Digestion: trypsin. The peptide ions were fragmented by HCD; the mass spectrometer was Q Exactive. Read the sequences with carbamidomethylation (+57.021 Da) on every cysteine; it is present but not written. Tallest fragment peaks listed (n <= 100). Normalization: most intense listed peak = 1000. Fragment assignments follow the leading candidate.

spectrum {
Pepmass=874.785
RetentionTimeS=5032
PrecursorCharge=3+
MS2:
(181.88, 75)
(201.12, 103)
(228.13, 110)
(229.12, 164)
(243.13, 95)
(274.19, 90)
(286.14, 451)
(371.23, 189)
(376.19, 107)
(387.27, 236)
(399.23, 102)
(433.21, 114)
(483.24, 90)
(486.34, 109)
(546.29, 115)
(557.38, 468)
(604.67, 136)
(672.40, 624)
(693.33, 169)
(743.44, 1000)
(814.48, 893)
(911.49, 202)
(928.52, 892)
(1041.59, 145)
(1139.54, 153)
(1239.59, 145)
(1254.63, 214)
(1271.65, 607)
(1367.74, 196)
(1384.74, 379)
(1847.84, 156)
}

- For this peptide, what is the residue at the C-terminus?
  Arginine [R].

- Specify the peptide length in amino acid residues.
  24 residues.

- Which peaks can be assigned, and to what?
  m/z 274.19: y2 +VR
m/z 387.27: y3 +L
m/z 486.34: y4 +V
m/z 557.38: y5 +A
m/z 672.40: y6 +D
m/z 743.44: y7 +A
m/z 814.48: y8 +A
m/z 928.52: y9 +N
m/z 1271.65: y12 +DDL
m/z 1384.74: y13 +I
m/z 286.14: b3 +GLD
m/z 399.23: b4 +L
m/z 546.29: b5 +F
m/z 1139.54: b10
m/z 911.49: y9-NH3
m/z 1254.63: y12-NH3
m/z 371.23: a4
m/z 201.12: internal-LD-CO
m/z 228.13: internal-LN
m/z 229.12: internal-LD
m/z 376.19: internal-DLF

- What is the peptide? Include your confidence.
  * GLDLFTSEFEVIDDLNAADAVLVR (prob. 99%)